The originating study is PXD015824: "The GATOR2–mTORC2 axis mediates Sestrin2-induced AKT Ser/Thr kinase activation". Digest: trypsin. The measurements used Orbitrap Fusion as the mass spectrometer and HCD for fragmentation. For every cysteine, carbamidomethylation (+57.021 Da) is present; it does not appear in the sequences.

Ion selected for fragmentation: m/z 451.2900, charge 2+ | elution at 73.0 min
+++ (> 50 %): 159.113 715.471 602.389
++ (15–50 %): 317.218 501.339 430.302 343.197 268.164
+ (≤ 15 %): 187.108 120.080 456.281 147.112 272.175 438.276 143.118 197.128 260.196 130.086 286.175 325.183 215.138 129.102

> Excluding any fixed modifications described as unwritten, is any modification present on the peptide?
No, nothing to report.

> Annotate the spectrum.
147.112: y1 | 260.196: y2 | 317.218: y3 | 430.302: y4 | 501.339: y5 | 602.389: y6 | 715.471: y7 | 187.108: b2 | 129.102: y1-H2O | 130.086: y1-NH3 | 159.113: a2 | 197.128: int(IT-H2O) | 215.138: int(IT) | 268.164: int(ITA-H2O) | 286.175: int(ITA) | 343.197: int(TAIG)

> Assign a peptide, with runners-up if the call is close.
SVITAIGIK, probability 0.99